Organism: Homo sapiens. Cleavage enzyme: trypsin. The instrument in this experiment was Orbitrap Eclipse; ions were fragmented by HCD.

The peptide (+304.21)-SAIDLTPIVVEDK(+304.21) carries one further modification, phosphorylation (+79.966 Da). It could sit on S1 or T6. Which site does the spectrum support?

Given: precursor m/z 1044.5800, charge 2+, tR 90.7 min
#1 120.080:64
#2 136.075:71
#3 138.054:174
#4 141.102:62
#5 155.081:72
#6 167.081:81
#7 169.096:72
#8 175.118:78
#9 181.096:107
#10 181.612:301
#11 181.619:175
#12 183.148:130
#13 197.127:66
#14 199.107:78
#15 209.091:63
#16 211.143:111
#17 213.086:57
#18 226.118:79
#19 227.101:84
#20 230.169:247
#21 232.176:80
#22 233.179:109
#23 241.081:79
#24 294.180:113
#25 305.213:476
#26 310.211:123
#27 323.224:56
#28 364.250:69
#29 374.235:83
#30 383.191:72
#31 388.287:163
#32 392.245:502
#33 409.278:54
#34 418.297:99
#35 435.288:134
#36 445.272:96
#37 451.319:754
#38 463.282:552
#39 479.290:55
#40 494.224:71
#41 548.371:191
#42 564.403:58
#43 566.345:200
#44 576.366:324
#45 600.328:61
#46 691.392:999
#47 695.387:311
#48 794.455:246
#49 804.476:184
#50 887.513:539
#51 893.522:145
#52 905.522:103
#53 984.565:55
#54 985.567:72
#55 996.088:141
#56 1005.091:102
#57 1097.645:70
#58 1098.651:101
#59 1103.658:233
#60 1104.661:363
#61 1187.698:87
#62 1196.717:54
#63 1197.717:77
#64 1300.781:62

The modification is on T6: (+304.21)-SAIDLT(+79.97)PIVVEDK(+304.21). Localization to T6 is in line with b1 at 392.245, b2 at 463.282 and b4 at 691.392; localization to S1 is not.

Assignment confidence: high
Explained peaks:
mz,ion
183.148,int(PI-CO)
211.143,int(PI)
305.213,intact tag
310.211,int(PIV)
364.250,a1
392.245,b1
409.278,int(PIVV)
435.288,a2
445.272,b2-H2O
451.319,y1
463.282,b2
548.371,a3
566.345,y2
576.366,b3
691.392,b4
695.387,y3
794.455,y4
804.476,b5
887.513,b6-H3PO4
893.522,y5
984.565,b7-H3PO4
1097.645,b8-H3PO4
1103.658,y7
1196.717,b9-H3PO4
1197.717,b9-H3PO4+i